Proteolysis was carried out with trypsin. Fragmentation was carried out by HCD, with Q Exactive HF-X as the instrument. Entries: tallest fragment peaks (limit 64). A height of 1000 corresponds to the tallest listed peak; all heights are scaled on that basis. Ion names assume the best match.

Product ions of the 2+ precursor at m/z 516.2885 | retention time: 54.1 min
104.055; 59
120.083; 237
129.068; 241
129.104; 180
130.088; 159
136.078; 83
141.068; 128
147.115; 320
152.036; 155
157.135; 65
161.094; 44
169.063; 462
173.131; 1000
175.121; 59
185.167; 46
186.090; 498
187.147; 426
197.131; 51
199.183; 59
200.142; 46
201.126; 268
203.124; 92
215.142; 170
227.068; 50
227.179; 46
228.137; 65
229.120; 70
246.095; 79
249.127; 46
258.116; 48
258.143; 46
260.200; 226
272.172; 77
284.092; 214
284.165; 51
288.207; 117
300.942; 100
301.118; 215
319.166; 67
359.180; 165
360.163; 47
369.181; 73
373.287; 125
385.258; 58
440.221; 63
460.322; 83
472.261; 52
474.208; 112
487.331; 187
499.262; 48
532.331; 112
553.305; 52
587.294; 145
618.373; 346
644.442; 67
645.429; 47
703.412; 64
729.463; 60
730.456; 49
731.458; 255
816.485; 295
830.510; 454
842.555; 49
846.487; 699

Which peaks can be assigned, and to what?
147.115 is y1, 260.200 is y2, 373.287 is y3, 487.331 is y4, 618.373 is y5, 731.458 is y6, 846.487 is y7, 186.090 is b2, 301.118 is b3, 129.104 is y1-H2O, 130.088 is y1-NH3, 169.063 is b2-NH3, 284.092 is b3-NH3, 359.180 is internal LMN, 360.163 is internal DLM, 474.208 is internal DLMN, 104.055 is imm(M)

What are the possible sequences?
GQDLMNLLK (confidence 99%)

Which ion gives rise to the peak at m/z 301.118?
mz=301.118; ion=b3; description=the first 3 residues (GQD), charge 1+

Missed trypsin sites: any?
No missed sites.

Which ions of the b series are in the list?
b2 and b3.

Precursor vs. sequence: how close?
The calculated m/z comes out at 516.2813, for an error of +13.9 ppm.